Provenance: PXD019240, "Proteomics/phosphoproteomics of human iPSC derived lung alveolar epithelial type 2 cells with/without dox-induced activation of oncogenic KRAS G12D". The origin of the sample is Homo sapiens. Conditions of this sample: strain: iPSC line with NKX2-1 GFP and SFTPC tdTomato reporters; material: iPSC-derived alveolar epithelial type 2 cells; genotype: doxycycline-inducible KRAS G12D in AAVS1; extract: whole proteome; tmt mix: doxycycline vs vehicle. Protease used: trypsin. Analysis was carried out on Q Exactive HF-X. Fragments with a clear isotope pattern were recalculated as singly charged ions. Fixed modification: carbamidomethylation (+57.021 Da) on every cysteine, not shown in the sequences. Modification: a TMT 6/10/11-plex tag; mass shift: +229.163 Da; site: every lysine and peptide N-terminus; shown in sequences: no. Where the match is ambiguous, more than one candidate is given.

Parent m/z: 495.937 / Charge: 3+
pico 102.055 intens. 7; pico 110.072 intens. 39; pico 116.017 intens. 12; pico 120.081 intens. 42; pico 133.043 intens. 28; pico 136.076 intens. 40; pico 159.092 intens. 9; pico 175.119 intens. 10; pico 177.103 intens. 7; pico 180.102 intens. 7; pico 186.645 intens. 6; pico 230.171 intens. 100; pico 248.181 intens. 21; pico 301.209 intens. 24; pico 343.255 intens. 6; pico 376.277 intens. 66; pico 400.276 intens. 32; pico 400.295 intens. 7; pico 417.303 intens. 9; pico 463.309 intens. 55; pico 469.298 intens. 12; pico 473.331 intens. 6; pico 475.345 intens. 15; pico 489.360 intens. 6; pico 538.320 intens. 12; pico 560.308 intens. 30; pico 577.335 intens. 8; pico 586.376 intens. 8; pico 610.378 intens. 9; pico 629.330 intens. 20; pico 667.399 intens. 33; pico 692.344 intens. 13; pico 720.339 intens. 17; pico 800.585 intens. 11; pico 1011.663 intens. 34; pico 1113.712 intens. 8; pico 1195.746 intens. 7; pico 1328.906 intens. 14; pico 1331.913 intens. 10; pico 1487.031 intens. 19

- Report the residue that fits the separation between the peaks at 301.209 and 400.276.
  The two peaks differ by 99.067; this matches valine (V), residue mass 99.068.

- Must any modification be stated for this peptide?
  No modification to report.

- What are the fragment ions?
  376.277 is y1 +K, 463.309 is y2 +S, 610.378 is y3 +F, 667.399 is y4 +G, 301.209 is b1 +A, 400.276 is b2 +V, 560.308 is b3 +C, 720.339 is b4 +C, 692.344 is a4, 120.081 is F immonium, 133.043 is C(cam) immonium, 230.171 is whole tag

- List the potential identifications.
  AVCCVGFSK
ID confidence: 0.99

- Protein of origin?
  Echinoderm microtubule-associated protein-like 2 (EML2, O95834), residues 161 to 169.

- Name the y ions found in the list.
  y1, y2, y3 and y4.

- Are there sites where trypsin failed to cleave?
  There are none.